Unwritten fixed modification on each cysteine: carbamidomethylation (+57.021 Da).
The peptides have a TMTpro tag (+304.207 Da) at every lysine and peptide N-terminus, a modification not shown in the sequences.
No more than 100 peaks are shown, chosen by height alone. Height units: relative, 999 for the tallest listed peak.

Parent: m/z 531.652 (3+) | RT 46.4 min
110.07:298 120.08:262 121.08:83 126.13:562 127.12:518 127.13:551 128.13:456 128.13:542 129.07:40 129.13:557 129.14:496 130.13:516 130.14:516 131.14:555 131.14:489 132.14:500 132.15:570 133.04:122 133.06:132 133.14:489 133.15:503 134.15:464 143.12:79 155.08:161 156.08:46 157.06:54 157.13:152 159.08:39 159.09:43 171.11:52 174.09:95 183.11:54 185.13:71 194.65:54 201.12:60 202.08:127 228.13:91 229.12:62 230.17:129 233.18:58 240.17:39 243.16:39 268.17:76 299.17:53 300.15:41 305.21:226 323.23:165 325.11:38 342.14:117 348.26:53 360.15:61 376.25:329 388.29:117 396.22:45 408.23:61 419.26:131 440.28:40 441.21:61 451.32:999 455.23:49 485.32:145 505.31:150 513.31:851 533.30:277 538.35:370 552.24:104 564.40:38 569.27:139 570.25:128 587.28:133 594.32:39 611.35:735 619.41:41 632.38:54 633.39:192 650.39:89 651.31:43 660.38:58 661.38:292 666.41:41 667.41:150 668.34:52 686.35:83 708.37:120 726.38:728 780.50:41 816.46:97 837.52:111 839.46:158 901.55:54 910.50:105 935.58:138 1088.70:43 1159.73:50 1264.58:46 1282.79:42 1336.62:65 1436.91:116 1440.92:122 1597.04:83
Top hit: AHFPGLQSK
How sure: very high
Mods: only the fixed ones; Share of listed intensity explained: 62%; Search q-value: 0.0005; Neutral mass: 1591.934 Da; Order not shown by the fragments: P4-L6
Annotated peaks: 110.07: H immonium | 120.08: F immonium | 126.13: reporter | 127.12: reporter | 127.13: reporter | 128.13: reporter | 128.13: reporter | 129.13: reporter | 129.14: reporter | 130.13: reporter | 130.14: reporter | 131.14: reporter | 131.14: reporter | 132.14: reporter | 132.15: reporter | 133.14: reporter | 133.15: reporter | 134.15: reporter | 268.17: int PGL | 299.17: int GLQ | 305.21: whole tag | 348.26: a1 | 376.25: b1 | 396.22: int PGLQ | 451.32: y1 | 485.32: a2 | 513.31: b2 | 538.35: y2 | 632.38: a3 | 660.38: b3 | 666.41: y3

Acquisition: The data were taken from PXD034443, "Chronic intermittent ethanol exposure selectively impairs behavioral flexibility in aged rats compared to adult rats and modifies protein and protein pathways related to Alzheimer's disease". Origin (species): Rattus norvegicus. Enzymatic digestion was performed using trypsin. Source instrument: Q Exactive HF.